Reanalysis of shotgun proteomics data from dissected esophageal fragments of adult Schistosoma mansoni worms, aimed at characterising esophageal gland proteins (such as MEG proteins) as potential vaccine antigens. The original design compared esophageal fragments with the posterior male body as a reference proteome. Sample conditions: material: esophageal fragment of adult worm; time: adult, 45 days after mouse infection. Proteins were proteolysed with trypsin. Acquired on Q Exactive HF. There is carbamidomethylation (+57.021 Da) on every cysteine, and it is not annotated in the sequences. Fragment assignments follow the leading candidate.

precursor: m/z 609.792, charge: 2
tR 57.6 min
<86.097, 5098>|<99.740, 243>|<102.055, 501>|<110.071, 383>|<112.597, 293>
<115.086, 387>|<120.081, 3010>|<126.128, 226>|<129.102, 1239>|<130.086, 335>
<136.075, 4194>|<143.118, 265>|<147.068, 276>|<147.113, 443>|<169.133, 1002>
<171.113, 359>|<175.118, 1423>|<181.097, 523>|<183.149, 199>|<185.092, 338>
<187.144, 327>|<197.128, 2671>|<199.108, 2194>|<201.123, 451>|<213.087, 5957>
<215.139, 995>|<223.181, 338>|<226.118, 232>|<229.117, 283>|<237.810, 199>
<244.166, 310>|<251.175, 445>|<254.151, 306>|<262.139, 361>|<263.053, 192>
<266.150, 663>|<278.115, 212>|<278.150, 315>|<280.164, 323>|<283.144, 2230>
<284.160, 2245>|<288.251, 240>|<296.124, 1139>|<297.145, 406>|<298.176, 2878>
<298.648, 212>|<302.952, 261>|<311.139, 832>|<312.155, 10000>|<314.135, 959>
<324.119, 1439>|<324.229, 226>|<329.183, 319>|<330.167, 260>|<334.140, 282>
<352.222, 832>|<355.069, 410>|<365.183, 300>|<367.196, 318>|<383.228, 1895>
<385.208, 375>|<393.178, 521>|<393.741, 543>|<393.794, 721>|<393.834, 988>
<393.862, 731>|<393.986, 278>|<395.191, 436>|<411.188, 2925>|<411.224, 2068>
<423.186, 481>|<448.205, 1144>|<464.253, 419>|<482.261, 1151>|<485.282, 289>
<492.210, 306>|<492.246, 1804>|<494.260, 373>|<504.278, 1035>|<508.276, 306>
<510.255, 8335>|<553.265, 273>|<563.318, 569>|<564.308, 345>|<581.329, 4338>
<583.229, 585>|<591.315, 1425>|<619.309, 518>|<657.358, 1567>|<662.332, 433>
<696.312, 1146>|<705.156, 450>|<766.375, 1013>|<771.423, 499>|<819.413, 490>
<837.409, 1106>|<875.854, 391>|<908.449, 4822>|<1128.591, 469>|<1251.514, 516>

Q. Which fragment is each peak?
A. y1 at 175.118 | y4 at 504.278 | y5 at 619.309 | y6 at 766.375 | y7 at 837.409 | y8 at 908.449 | b2 at 311.139 | a2 at 283.144 | internal DTI-H2O at 312.155 | internal DTI at 330.167 | internal AFD at 334.140 | immonium L/I at 86.097 | immonium F at 120.081 | immonium Y at 136.075

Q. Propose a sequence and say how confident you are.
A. YFAAFDTIDR 99%
Likely also present: LGHCDLIEEVTIGEDK (3+), giving y1 at 147.113 | b2 at 171.113 | y2 at 262.139 | y4 at 448.205 | b5 at 583.229 | y6 at 662.332 | b6 at 696.312